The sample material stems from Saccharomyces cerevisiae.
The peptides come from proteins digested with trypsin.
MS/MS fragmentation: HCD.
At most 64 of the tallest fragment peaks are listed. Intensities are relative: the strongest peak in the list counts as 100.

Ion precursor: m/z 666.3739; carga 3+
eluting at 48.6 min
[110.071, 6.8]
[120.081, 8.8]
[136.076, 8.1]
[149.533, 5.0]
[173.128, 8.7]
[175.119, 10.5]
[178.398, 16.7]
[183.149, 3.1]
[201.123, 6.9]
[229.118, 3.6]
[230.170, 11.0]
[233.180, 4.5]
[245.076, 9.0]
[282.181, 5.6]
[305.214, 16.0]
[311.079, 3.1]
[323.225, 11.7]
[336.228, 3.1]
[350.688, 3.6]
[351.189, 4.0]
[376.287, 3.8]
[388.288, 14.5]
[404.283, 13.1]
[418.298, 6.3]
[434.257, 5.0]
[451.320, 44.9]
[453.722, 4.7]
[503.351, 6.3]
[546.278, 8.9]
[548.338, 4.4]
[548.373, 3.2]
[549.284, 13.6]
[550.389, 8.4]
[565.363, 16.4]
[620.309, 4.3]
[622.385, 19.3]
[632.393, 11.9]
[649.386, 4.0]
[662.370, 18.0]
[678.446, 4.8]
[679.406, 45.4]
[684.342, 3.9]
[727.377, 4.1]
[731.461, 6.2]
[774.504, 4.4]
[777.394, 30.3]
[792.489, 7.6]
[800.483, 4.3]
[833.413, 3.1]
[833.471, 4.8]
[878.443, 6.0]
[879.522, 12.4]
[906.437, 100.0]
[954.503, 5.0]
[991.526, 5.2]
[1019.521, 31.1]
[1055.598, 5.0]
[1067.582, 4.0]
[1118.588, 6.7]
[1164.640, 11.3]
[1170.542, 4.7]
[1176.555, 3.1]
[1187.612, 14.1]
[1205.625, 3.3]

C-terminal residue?
It is lysine (K).

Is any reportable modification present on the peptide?
Yes, a TMTpro tag on the N-terminus and a TMTpro tag on K13.

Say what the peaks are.
- SL-CO internal, 173.128
- SL internal, 201.123
- DI internal, 229.118
- DE internal, 245.076
- whole tag, 305.214
- b1+, 434.257
- y1+, 451.320
- y2-NH3+, 548.338
- b2+, 549.284
- y2+, 565.363
- y3+, 622.385
- b3+, 662.370
- y4+, 679.406
- b4+, 777.394
- y5+, 792.489
- a5+, 878.443
- y6+, 879.522
- b5+, 906.437
- a6+, 991.526
- b6+, 1019.521
- b7+, 1118.588
- b8-H2O+, 1187.612
- b8+, 1205.625

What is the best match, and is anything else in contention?
[TMTpro]-EDIDELVSLGGNK[TMTpro] [almost certain]

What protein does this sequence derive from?
Protein GTS1 (GTS1, P40956), residues 83 to 95.

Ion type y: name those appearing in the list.
y1, y2, y3, y4, y5 and y6.